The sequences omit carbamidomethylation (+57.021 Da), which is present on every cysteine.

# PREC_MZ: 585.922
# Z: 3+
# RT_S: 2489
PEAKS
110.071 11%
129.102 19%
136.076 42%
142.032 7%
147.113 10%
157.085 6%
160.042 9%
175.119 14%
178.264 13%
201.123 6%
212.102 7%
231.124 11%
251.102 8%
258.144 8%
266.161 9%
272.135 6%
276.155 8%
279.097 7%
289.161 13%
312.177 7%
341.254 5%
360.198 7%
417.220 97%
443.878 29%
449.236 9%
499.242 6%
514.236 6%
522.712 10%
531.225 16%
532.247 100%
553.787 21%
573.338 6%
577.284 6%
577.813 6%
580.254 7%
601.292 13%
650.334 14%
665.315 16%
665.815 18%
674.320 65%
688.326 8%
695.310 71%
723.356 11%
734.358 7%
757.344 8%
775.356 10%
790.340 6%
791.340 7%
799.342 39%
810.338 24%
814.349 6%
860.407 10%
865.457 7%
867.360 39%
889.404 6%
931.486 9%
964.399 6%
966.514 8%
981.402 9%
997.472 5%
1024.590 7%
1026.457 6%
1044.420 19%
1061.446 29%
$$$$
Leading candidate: KHGFMSSNGDYDGANR
Assignment confidence: almost certain
Calculated mass: 1754.7431 Da | Intensity explained: 56% | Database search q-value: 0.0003 | Protein's organism: Saccharomyces cerevisiae | Precursor neutral mass: 1754.744 Da | Order taken from the database: K1-H2, G3-M5
Peaks accounted for:
532.247 y5
417.220 y4
695.310 y6
136.076 imm Y
867.360 y8
1061.446 b10
810.338 y7
1044.420 b10-NH3
531.225 b10++
175.119 y1
601.292 b5
289.161 y2
110.071 imm H
775.356 b7
522.712 b10-NH3++
266.161 b2
981.402 y9
251.102 DY-CO internal
688.326 b6
757.344 b7-H2O
360.198 y3
279.097 DY internal
514.236 y5-H2O
889.404 b8
272.135 y2-NH3

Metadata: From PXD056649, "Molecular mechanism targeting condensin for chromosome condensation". Taxon: Saccharomyces cerevisiae. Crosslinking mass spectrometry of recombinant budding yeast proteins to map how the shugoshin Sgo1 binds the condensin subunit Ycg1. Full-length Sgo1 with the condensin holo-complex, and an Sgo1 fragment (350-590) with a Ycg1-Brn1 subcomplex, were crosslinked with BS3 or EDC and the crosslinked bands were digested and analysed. Cleavage enzyme: trypsin. Mass spectrometer used: Orbitrap Fusion Lumos.